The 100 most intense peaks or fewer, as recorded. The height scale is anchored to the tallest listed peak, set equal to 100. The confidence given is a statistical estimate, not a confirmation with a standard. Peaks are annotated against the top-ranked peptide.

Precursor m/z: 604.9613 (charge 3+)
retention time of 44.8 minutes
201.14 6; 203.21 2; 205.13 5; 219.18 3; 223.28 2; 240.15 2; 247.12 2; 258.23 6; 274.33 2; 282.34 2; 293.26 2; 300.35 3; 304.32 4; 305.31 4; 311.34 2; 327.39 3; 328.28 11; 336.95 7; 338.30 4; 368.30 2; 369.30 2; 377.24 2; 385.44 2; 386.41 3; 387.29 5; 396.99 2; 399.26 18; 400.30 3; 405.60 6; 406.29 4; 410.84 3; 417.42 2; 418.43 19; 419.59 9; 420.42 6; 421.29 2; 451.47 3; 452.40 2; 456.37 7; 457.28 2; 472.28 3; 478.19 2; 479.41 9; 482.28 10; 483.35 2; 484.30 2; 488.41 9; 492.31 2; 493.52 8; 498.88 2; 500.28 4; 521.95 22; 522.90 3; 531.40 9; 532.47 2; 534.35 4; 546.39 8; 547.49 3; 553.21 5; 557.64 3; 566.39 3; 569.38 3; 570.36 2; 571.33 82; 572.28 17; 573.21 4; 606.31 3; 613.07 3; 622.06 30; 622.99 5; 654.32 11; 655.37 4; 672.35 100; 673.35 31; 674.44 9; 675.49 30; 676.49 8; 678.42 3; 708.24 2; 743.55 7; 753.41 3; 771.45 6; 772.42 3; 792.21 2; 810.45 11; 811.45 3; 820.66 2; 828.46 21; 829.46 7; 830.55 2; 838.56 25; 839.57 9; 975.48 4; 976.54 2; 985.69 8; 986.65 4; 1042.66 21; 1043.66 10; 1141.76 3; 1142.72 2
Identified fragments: 328.28 (y3), 386.41 (y8²⁺), 399.26 (y4), 400.30 (y4 13C), 418.43 (b1), 456.37 (y5), 457.28 (y5 13C), 479.41 (y10-H2O²⁺), 488.41 (y10²⁺), 521.95 (b6²⁺), 546.39 (b2), 547.49 (b2 13C), 571.33 (y6), 572.28 (y6 13C), 622.06 (b8²⁺), 654.32 (y7-H2O), 655.37 (y7-H2O 13C), 672.35 (y7), 673.35 (y7 13C), 675.49 (b3), 676.49 (b3 13C), 771.45 (y8), 772.42 (y8 13C), 810.45 (y9-H2O), 811.45 (y9-H2O 13C), 828.46 (y9), 838.56 (b4), 839.57 (b4 13C), 975.48 (y10), 976.54 (y10 13C), 985.69 (b5), 986.65 (b5 13C), 1042.66 (b6), 1043.66 (b6 13C), 1141.76 (b7), 1142.72 (b7 13C)
Proposed sequence: (itraq8)-LQEYFGVTDGAGDH (confidence 0.99)
Formula: C73[13C]7H117N20[15N]O27; Monoisotopic mass: 1811.8633 Da; Explained intensity: 71%; Bonds covered: 11 of 13; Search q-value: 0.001; Protein: Inosine triphosphate pyrophosphatase (Itpa, D3ZW55); Location: 185-198; Residues whose order the peaks leave open: G12-H14

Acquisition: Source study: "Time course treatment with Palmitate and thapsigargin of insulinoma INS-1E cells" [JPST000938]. In terms of species, the sample is from Rattus rattus. Digestion enzyme: trypsin. Acquisition: CID on LTQ Orbitrap Velos. Fragments were measured at unit resolution, so match them within 0.5 m/z.